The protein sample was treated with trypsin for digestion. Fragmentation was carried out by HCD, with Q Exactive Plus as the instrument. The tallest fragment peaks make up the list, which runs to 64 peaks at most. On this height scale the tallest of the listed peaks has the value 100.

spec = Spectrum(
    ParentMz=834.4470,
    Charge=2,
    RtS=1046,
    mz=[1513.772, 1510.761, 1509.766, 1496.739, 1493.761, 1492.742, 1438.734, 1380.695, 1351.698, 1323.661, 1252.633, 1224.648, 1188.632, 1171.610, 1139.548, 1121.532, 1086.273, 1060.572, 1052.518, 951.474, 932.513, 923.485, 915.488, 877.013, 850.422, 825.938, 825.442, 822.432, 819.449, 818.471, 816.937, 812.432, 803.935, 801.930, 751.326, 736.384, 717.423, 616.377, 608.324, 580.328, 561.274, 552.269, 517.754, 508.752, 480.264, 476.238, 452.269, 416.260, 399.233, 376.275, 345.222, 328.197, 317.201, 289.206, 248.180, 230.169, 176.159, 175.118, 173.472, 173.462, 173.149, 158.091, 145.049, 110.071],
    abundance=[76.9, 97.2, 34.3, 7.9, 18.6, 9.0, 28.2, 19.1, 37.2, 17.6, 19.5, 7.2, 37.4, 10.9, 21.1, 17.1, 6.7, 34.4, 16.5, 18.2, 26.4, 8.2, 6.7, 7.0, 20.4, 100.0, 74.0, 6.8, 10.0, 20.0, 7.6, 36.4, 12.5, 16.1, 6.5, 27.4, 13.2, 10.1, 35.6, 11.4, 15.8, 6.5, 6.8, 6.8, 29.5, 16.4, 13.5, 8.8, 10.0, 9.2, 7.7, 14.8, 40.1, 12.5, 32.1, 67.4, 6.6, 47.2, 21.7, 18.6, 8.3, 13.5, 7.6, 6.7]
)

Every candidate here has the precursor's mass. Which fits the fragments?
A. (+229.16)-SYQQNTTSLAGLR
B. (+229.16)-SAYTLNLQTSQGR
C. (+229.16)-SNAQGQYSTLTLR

A, (+229.16)-SYQQNTTSLAGLR. Matched b and y ions stand at 22 for A, 4 for B and 5 for C.

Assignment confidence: confident
Ions assigned: p-NH3++ (825.938), p-H2O++ (825.442), cleaved tag (230.169), y_1 (175.118), b_1 (317.201), y_11 (1188.632), y_12 (1351.698), b_3 (608.324), y_10 (1060.572), b_2 (480.264), b_4 (736.384), y_9 (932.513), b_8 (1139.548), b_5 (850.422), y_8 (818.471), b_9 (1252.633), b_11 (1380.695), b_12 (1493.761), b_6 (951.474), b_10 (1323.661), b_8-H2O (1121.532), b_7 (1052.518), y_3-NH3 (328.197), y_1-NH3 (158.091), a_2 (452.269), y_7 (717.423), a_1 (289.206), a_3 (580.328), y_11-NH3 (1171.610), y_6 (616.377), y_4-NH3 (399.233), y_4 (416.260), y_3 (345.222), a_5 (822.432), y_9-NH3 (915.488)